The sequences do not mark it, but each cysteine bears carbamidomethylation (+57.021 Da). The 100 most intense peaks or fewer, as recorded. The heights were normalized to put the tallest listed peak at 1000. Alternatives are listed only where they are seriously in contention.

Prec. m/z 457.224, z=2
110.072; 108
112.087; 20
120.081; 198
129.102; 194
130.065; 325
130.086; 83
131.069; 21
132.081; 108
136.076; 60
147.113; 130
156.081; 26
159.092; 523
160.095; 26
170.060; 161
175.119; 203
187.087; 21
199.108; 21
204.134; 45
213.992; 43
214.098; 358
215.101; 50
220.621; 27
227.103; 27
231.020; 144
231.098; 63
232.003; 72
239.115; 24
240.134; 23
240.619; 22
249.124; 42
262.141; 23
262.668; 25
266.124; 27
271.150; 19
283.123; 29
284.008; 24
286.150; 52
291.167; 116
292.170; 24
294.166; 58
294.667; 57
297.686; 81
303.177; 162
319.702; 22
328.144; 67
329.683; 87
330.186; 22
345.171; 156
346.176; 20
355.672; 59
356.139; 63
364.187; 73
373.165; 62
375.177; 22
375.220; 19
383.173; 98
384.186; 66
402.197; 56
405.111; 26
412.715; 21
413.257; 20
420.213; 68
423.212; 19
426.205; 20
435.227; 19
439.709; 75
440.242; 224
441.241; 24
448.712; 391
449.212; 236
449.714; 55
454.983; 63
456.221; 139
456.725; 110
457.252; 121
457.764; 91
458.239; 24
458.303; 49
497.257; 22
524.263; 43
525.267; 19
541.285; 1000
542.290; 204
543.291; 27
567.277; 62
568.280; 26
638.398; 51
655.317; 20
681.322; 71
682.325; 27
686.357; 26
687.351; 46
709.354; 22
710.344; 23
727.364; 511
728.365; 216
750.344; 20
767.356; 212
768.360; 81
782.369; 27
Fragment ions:
175.119: y1
303.177: y2
440.242: y3
541.285: y4
271.150: y4++
727.364: y5
364.187: y5++
373.165: b2
286.150: y2-NH3
423.212: y3-NH3
524.263: y4-NH3
262.141: y4-H2O++
709.354: y5-H2O
710.344: y5-NH3
355.672: y5-NH3++
345.171: a2
448.712: prec-NH3++
239.115: int TH
266.124: int HQ
110.072: immonium H
112.087: immonium R-NH3
159.092: immonium W
160.095: immonium W iso1
346.176: a2 iso1
449.212: prec-NH3++ iso1
449.714: prec-NH3++ iso2
525.267: y4-NH3 iso1
542.290: y4 iso1
543.291: y4 iso2
728.365: y5 iso1
Assignment: WWTHQR
Certainty: 99%
Elemental formula: C43H56N14O9
Theoretical neutral mass: 912.4355 Da
Intensity explained: 49%
Bond coverage: 5 of 5
Observed mass: 912.433 Da

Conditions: Sample: Homo sapiens. Ion dissociation was performed by HCD.